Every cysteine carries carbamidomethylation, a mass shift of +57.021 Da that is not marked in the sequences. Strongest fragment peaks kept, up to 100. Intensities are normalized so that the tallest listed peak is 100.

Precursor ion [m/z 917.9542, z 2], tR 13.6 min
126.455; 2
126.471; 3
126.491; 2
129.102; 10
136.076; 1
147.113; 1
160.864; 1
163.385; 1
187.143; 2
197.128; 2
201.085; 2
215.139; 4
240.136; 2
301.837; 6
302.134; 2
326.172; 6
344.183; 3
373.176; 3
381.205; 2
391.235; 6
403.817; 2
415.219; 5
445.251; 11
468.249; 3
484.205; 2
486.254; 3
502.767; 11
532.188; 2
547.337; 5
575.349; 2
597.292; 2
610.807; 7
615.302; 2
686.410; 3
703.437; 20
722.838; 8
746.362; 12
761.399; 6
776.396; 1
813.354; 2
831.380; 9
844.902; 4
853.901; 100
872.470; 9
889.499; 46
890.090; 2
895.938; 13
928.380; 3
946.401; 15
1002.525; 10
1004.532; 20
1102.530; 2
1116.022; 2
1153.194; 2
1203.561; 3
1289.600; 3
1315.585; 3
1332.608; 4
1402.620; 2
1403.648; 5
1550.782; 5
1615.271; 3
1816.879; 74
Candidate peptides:
* LTEAAETDDGERRPFK (almost certain, 99%)
Formula: C77H123N23O29
Calculated mass: 1833.8857 Da
Cleavages seen: 11 of 15
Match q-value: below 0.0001
Protein: Ribosomal protein L5 homologue (smu4331, Q2WEJ8)
Species: Sordaria macrospora
Precursor neutral mass: 1833.894 Da
Order not shown by the fragments: L1-T2, T7-D8, G10-E11, P14-F15
Annotation: y1 = 147.113, y3 = 391.235, y4 = 547.337, y5 = 703.437, y7 = 889.499, y8 = 1004.532, y8²⁺ = 502.767, y10²⁺ = 610.807, y13²⁺ = 746.362, b2 = 215.139, b3 = 344.183, b4 = 415.219, b5 = 486.254, b6 = 615.302, b8 = 831.380, b9 = 946.401, b13²⁺ = 722.838, b15²⁺ = 844.902, y1-H2O = 129.102, y5-NH3 = 686.410, y7-NH3 = 872.470, y9-NH3 = 1102.530, y10-NH3 = 1203.561, y11-NH3 = 1332.608, y12-NH3 = 1403.648, b2-H2O = 197.128, b3-H2O = 326.172, b5-H2O = 468.249, b6-H2O = 597.292, b8-H2O = 813.354, b9-H2O = 928.380, a2 = 187.143, internal EA = 201.085, internal TEA = 302.134

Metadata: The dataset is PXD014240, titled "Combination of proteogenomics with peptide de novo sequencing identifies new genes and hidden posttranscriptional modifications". The sample material stems from Sordaria macrospora. The sample: strain: R19027 (wild type); genotype: wild type; genome: PRJNA391581; material: mycelium; time: 7 days; medium: BMM liquid medium; method: trypsin digestion, pH 8. Protein cleavage by trypsin.